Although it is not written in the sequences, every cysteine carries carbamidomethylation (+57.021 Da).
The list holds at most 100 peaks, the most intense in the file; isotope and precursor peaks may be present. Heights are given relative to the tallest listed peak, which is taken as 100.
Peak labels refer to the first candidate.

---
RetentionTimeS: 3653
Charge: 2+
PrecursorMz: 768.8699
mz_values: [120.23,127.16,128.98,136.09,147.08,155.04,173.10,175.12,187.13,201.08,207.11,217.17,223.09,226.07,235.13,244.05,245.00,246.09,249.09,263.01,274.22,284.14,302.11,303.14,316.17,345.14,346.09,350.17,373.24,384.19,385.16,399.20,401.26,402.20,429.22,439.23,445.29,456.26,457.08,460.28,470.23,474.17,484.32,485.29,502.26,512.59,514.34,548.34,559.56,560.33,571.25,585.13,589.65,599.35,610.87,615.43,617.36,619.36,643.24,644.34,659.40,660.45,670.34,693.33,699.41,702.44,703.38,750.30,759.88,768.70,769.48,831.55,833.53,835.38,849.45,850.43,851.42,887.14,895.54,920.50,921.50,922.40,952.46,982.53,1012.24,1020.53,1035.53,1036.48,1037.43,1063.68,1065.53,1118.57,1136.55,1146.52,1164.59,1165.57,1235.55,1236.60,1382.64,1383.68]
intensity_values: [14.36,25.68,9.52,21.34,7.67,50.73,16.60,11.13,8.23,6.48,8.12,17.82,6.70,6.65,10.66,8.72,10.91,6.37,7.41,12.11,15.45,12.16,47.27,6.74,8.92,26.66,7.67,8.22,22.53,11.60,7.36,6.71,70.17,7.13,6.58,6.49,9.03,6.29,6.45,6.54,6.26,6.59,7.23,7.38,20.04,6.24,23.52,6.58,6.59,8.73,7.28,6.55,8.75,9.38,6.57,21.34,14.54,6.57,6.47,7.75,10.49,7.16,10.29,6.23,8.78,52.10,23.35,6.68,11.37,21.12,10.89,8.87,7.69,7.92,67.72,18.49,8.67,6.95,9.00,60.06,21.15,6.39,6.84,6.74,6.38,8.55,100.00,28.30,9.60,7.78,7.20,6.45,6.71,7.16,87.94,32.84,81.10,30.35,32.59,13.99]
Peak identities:
175.12: y1 +R
401.26: y3 +PE
514.34: y4 +L
615.43: y5 +T
702.44: y6 +S
849.45: y7 +F
920.50: y8 +A
1035.53: y9 +D
1164.59: y10 +E
1235.55: y11 +A
1382.64: y12 +F
155.04: b2 +GP
302.11: b3 +F
373.24: b4 +A
502.26: b5 +E
617.36: b6 +D
835.38: b8 +AF
922.40: b9 +S
1136.55: b11 +TL
384.19: y3-17
831.55: y7-18
1146.52: y10-18
284.14: b3-18
484.32: b5-18
599.35: b6-18
670.34: b7-18
1118.57: b11-18
127.16: a2
274.22: a3
345.14: a4
474.17: a5
759.88: precursor-18^2
120.23: imm(F)
402.20: y3 M+1
703.38: y6 M+1
850.43: y7 M+1
921.50: y8 M+1
1036.48: y9 M+1
1165.57: y10 M+1
1236.60: y11 M+1
1383.68: y12 M+1
Top hit: GPFAEDAFSTLPER
Confidence: 0.99
Modified residues: none; Precursor error: -0.2 ppm; Precursor neutral mass: 1535.725 Da; Stretches of unproven order: G1-P2, P12-E13

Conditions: Cleavage enzyme: trypsin. Acquisition details: instrument Orbitrap Fusion, fragmentation HCD. MS2 resolution: low (0.5 m/z tolerance).